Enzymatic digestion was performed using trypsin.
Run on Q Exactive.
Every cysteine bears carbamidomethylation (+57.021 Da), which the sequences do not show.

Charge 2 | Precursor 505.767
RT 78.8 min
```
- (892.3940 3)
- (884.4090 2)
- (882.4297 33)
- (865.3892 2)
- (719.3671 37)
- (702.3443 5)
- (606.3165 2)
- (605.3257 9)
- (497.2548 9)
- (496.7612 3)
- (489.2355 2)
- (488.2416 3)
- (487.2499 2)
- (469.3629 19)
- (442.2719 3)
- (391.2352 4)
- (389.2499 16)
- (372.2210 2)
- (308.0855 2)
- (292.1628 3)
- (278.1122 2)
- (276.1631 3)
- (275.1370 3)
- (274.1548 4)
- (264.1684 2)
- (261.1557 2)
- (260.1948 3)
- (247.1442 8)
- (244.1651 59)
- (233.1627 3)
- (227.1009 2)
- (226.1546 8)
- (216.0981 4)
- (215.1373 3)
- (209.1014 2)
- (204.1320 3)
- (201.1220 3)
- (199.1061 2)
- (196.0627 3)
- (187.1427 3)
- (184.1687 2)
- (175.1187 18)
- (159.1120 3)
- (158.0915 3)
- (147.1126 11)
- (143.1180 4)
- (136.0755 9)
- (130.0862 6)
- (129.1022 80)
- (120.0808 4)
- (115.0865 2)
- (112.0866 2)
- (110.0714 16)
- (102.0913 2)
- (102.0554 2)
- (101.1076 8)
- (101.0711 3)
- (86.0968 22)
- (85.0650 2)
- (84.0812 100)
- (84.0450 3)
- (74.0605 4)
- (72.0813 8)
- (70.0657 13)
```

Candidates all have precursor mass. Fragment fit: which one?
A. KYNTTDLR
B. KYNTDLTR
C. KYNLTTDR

Answer: B, KYNTDLTR.

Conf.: confident
Marked peaks: 175.1187 (y1) | 276.1631 (y2) | 389.2499 (y3) | 605.3257 (y5) | 719.3671 (y6) | 882.4297 (y7) | 292.1628 (b2) | 158.0915 (y1-NH3) | 372.2210 (y3-NH3) | 487.2499 (y4-NH3) | 702.3443 (y6-NH3) | 274.1548 (b2-H2O) | 275.1370 (b2-NH3) | 101.1076 (a1) | 264.1684 (a2) | 496.7612 (prec-H2O 2+) | 497.2548 (prec-NH3 2+) | 74.0605 (immonium T) | 84.0812 (immonium K-NH3) | 86.0968 (immonium L/I) | 112.0866 (immonium R-NH3) | 136.0755 (immonium Y)